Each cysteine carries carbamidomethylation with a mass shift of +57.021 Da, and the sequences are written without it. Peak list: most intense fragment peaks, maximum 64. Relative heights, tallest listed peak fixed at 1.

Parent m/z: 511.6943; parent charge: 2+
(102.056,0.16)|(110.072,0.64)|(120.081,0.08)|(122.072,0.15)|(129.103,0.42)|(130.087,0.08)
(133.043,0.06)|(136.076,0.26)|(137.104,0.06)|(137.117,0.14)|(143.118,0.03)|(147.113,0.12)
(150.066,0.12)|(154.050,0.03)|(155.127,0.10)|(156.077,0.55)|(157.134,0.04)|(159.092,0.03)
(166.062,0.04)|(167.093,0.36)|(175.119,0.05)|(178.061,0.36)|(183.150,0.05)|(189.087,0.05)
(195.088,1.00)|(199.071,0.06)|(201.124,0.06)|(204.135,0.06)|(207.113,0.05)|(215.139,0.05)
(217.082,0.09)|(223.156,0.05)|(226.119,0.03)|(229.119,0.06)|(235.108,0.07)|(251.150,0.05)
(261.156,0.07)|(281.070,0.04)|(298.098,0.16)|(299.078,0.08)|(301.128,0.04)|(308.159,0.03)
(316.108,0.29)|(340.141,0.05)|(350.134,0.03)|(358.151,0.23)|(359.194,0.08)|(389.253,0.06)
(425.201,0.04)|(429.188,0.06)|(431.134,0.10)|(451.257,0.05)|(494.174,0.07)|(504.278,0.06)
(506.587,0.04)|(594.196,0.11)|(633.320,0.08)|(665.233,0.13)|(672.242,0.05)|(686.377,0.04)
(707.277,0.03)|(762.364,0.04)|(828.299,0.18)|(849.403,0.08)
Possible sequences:
1) GHYAYDCH (99%)
Mods: only the fixed ones
Monoisotopic mass: 1021.3712 Da
Error: +2.8 ppm
Intensity explained: 55%
Bond coverage: 6 of 7
Source protein: Serine/arginine-rich splicing factor 7 (SRSF7, Q16629)
Protein's organism: Homo sapiens
Residues the ladder does not order: G1-H2
Assignments: 110.072 imm. H; 133.043 imm. C(cam); 136.076 imm. Y; 156.077 y1+; 167.093 a2+; 195.088 b2+; 207.113 int YA-CO; 235.108 int YA; 298.098 y2-H2O+; 301.128 int HY; 316.108 y2+; 340.141 b3-H2O+; 350.134 int AYD; 358.151 b3+; 429.188 b4+; 431.134 y3+; 594.196 y4+; 665.233 y5+; 707.277 b6+; 828.299 y6+

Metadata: Organism: Homo sapiens. The experiment used HCD for fragmentation.